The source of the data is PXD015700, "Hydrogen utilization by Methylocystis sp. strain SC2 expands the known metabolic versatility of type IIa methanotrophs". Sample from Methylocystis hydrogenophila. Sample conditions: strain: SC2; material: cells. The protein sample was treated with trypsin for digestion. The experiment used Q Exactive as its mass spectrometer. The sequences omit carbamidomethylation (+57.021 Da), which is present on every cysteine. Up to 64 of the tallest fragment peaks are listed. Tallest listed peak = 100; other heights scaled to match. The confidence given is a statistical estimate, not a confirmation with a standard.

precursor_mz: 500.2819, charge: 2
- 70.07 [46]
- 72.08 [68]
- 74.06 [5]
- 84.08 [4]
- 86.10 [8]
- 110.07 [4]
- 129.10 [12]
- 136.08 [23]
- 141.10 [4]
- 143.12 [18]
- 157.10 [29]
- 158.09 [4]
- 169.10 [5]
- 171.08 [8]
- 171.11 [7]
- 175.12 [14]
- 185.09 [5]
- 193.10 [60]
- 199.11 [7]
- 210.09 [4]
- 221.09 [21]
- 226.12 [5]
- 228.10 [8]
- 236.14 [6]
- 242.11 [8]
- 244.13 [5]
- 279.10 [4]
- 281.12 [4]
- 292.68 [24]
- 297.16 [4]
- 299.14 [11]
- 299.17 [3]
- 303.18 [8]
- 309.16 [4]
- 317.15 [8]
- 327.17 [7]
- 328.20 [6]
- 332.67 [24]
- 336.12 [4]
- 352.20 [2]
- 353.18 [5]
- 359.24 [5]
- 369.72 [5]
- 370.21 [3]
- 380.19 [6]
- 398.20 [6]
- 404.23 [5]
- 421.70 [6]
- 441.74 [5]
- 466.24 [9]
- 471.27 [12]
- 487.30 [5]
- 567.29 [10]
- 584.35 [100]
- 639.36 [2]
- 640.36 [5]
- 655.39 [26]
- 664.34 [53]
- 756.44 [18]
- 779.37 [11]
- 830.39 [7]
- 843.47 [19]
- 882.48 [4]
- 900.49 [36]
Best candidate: VGSTAPQALR [99%]
PTMs: none
Monoisotopic mass: 998.5509 Da
Share of listed intensity explained: 56%
Bond coverage: 8 of 9
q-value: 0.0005
Measured neutral mass: 998.549 Da
Order not shown by the fragments: A8-L9
Peak identities: {"imm. P": 70.07, "imm. V": 72.08, "imm. T": 74.06, "imm. L/I": 86.10, "a2": 129.10, "AP-CO internal": 141.10, "b2": 157.10, "y1-NH3": 158.09, "AP internal": 169.10, "y1": 175.12, "b3-H2O": 226.12, "b3": 244.13, "y5++": 292.68, "APQ internal": 297.16, "GSTA internal": 317.15, "b4-H2O": 327.17, "y6++": 328.20, "y3": 359.24, "y7-H2O++": 369.72, "y7-NH3++": 370.21, "b5-H2O": 398.20, "y9-H2O++": 441.74, "y4": 487.30, "y5": 584.35, "y6": 655.39, "y7": 756.44, "y8": 843.47, "y9-H2O": 882.48, "y9": 900.49}